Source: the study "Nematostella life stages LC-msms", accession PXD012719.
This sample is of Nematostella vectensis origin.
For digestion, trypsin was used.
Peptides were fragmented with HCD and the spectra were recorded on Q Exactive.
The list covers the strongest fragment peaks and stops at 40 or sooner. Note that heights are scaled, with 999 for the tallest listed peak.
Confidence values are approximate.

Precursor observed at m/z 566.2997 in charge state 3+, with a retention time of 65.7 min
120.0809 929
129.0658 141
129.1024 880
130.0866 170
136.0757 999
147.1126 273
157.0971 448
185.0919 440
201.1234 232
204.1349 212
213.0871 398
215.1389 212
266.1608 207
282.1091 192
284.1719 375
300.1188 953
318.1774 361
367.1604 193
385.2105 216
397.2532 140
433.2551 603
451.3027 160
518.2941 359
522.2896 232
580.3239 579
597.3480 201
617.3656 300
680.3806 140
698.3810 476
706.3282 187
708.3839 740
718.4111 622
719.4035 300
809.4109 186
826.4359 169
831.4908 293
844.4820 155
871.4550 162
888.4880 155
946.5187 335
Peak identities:
  147.1126 y1
  284.1719 y2
  397.2532 y3
  698.3810 y6
  826.4359 y7
  433.2551 b3
  580.3239 b4
  708.3839 b5
  871.4550 b6
  129.1024 y1-H2O
  130.0866 y1-NH3
  266.1608 y2-H2O
  680.3806 y6-H2O
  809.4109 y7-NH3
  120.0809 F immonium
  136.0757 Y immonium
Assignment: RYIFQYQSDVIHK
Chance of being right: 0.99
Chemical formula: C79H117N21O21
Precursor error: +2.3 ppm
Explained intensity: 49%
Bonds covered: 8 of 12
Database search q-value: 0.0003
Protein's organism: Nematostella vectensis